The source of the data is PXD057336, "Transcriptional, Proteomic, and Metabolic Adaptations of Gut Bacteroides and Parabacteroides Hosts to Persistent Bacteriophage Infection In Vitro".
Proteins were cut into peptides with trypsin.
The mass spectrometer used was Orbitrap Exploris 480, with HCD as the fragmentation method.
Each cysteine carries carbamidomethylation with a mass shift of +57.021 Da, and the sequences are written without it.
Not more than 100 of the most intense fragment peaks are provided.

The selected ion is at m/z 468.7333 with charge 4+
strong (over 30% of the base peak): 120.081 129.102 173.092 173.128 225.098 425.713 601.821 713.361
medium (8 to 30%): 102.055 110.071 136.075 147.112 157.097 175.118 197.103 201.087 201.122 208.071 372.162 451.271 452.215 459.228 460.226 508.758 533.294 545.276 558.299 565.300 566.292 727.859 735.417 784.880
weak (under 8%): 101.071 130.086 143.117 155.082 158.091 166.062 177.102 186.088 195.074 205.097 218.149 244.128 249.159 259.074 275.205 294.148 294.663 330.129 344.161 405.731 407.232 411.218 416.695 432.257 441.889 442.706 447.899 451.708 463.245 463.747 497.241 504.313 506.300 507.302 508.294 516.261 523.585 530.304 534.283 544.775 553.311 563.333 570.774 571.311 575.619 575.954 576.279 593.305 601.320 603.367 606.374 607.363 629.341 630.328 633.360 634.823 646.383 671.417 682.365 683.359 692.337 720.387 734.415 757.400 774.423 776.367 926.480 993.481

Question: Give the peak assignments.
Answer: 147.112 -> y1 +K | 275.205 -> y2 +K | 504.313 -> y4 +TQ | 633.360 -> y5 +E | 720.387 -> y6 +S | 411.218 -> y7^2 +T | 993.481 -> y9 +GD | 497.241 -> y9^2 | 570.774 -> y10^2 +F | 634.823 -> y11^2 +K | 692.337 -> y12^2 +D | 727.859 -> y13^2 +A | 784.880 -> y14^2 +N | 523.585 -> y14^3 | 575.619 -> y16^3 +GV | 205.097 -> b2 +FG | 129.102 -> y1-18 | 130.086 -> y1-17 | 776.367 -> y14-17^2 | 177.102 -> a2 | 101.071 -> Q immonium | 102.055 -> E immonium | 120.081 -> F immonium | 575.954 -> y16^3 13C

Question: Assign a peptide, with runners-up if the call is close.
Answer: FGVNADKFGDTSETQKK
Conf.: very high